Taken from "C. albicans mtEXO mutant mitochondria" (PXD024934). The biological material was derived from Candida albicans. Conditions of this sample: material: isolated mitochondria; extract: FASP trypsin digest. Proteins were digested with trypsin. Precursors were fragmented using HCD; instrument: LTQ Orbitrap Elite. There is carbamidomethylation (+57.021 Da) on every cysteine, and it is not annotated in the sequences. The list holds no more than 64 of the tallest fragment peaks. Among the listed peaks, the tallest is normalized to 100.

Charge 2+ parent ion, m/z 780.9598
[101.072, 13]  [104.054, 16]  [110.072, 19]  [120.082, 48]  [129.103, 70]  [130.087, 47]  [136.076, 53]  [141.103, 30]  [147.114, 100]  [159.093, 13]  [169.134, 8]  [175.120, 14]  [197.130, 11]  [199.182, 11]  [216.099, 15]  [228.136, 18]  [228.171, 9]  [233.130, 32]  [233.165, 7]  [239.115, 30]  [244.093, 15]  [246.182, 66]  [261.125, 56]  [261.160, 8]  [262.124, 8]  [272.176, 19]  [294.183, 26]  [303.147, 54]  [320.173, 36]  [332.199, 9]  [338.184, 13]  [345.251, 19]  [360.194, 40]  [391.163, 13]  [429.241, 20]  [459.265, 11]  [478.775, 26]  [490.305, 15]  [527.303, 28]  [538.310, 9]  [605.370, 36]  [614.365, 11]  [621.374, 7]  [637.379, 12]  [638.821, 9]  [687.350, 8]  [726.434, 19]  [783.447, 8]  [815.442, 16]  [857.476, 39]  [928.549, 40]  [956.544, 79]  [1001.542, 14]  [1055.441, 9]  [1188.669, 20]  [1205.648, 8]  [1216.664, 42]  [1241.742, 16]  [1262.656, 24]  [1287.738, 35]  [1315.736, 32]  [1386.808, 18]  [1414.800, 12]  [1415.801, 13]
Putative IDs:
1) YRPPVLMVPYVVK 0.99
Mods: none
Elemental formula: C76H121N17O16S
Backbone bonds with an ion: 8 of 12
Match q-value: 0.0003
Protein match: C-22 sterol desaturase ERG5 (ERG5, G1UB11)
Location: 382-394
Species: Candida albicans
Neutral mass: 1559.905 Da
Order not shown by the fragments: Y1-R2, P3-L6
Peaks accounted for: 104.05 imm. M, 129.10 y1-18, 130.09 y1-17, 136.08 imm. Y, 147.11 y1, 169.13 internal-PV-28, 197.13 internal-PV, 228.17 y2-18, 233.13 internal-PY-28, 246.18 y2, 261.13 internal-PY, 294.18 internal-PPV, 303.15 b2-17, 320.17 b2, 345.25 y3, 360.19 internal-VPY, 429.24 b7(2+), 459.27 internal-VPYV, 478.78 b8(2+), 490.31 y4-18, 527.30 b9(2+), 538.31 internal-PPVLM, 605.37 y5, 621.37 y11(2+), 637.38 internal-PPVLMV, 726.43 b6, 857.48 b7, 928.55 a8, 956.54 b8, 1188.67 a10, 1216.66 b10, 1241.74 y11, 1287.74 a11, 1315.74 b11, 1386.81 a12, 1414.80 b12, 1415.80 b12 isotope